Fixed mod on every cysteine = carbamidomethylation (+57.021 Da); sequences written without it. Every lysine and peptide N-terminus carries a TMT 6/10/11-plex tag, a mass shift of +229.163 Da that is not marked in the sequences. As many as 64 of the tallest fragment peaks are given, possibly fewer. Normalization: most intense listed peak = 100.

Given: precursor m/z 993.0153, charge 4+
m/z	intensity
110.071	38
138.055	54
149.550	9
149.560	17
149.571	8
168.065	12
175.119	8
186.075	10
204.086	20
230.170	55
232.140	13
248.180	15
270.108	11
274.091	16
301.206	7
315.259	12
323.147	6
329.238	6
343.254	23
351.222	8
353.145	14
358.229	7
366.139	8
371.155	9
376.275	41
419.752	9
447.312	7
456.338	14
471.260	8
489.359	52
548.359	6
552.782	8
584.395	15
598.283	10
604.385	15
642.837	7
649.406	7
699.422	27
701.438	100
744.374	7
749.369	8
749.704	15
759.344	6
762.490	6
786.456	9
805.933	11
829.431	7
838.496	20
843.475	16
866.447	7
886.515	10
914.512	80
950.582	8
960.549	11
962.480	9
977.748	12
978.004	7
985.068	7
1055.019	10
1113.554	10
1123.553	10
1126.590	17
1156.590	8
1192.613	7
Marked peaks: y4 701.438 | b7 914.512 | cleaved tag 230.170 | y2 489.359 | y1 376.275 | imm H 110.071 | b4 699.422 | b1 343.254 | y5 838.496 | b9 1126.590 | b6 843.475 | y3 604.385 | y17+++ iso1 749.704 | b3 584.395 | b2 456.338 | a1 315.259 | int(PDG) 270.108 | a7 886.515 | y17++ 1123.553 | y16++ 1055.019 | y7 1113.554 | int(PDGTLN) 598.283 | int(PDGT) 371.155 | y5++ 419.752 | y14++ 962.480 | b5 786.456 | y17+++ 749.369 | b20++ 1156.590 | y4++ 351.222 | y10++ 744.374 | y12++ 829.431 | int(HGQ) 323.147
Peptide matches: {"LLQDSGAPDGTLNVIHGQHEAVNFICDHPDIK": 0.99}
Modifications: only the fixed ones | Theoretical neutral mass: 3968.0256 Da | Explained intensity: 66%

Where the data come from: The sample was prepared from Sus scrofa domesticus. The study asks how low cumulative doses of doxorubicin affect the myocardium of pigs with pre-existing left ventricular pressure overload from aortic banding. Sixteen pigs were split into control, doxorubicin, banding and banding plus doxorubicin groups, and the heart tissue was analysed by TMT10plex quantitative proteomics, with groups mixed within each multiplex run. Experimental condition: strain: Large White; material: myocardial tissue. Protein digestion was performed with trypsin. Acquisition: HCD on Orbitrap Fusion.